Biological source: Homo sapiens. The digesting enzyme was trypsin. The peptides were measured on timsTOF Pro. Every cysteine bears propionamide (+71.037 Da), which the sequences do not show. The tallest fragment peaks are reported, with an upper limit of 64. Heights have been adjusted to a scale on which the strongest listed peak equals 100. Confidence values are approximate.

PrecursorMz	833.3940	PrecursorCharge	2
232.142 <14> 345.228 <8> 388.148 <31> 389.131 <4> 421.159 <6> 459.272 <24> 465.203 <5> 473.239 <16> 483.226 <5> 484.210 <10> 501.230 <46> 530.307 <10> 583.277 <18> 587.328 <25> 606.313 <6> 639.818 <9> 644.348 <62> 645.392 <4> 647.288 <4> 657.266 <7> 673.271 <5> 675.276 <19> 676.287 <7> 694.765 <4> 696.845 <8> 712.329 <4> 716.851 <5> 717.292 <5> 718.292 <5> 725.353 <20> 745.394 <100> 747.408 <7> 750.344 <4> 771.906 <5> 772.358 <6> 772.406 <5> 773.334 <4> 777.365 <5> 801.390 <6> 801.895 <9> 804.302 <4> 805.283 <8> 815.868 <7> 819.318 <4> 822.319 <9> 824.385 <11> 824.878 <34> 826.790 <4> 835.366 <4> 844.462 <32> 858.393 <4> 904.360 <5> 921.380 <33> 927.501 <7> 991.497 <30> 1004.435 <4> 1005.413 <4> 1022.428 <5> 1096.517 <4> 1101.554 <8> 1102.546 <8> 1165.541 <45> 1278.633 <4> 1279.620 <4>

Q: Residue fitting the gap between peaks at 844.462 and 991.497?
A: Gap of 147.035 observed, consistent with residue mass 147.035 for methionine (M) with oxidation.

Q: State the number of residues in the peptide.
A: 16 amino acid residues.

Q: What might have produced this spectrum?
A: DTGNLCM[+15.9949]VTGGANLGR (0.99)

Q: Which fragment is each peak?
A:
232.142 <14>[y2] 345.228 <8>[y3] 388.148 <31>[b4] 389.131 <4>[?] 421.159 <6>[CM[+15.9949]V internal] 459.272 <24>[y4] 465.203 <5>[?] 473.239 <16>[a5] 483.226 <5>[b5-H2O] 484.210 <10>[b5-NH3] 501.230 <46>[b5] 530.307 <10>[y5] 583.277 <18>[y11(2+)] 587.328 <25>[y6] 606.313 <6>[?] 639.818 <9>[y12(2+)] 644.348 <62>[y7] 645.392 <4>[?] 647.288 <4>[?] 657.266 <7>[b6-H2O] 673.271 <5>[?] 675.276 <19>[b6] 676.287 <7>[?] 694.765 <4>[?] 696.845 <8>[y13(2+)] 712.329 <4>[?] 716.851 <5>[?] 717.292 <5>[?] 718.292 <5>[?] 725.353 <20>[y14(2+)] 745.394 <100>[y8] 747.408 <7>[?] 750.344 <4>[?] 771.906 <5>[?] 772.358 <6>[?] 772.406 <5>[?] 773.334 <4>[?] 777.365 <5>[?] 801.390 <6>[precursor-CH4SO(2+)] 801.895 <9>[precursor-CH4SO(2+) M+1] 804.302 <4>[b7-H2O] 805.283 <8>[b7-NH3] 815.868 <7>[?] 819.318 <4>[?] 822.319 <9>[b7] 824.385 <11>[precursor-H2O(2+)] 824.878 <34>[precursor-NH3(2+)] 826.790 <4>[?] 835.366 <4>[?] 844.462 <32>[y9] 858.393 <4>[?] 904.360 <5>[b8-NH3] 921.380 <33>[b8] 927.501 <7>[y10-CH4SO] 991.497 <30>[y10] 1004.435 <4>[?] 1005.413 <4>[b9-NH3] 1022.428 <5>[b9] 1096.517 <4>[?] 1101.554 <8>[y11-CH4SO] 1102.546 <8>[?] 1165.541 <45>[y11] 1278.633 <4>[y12] 1279.620 <4>[?]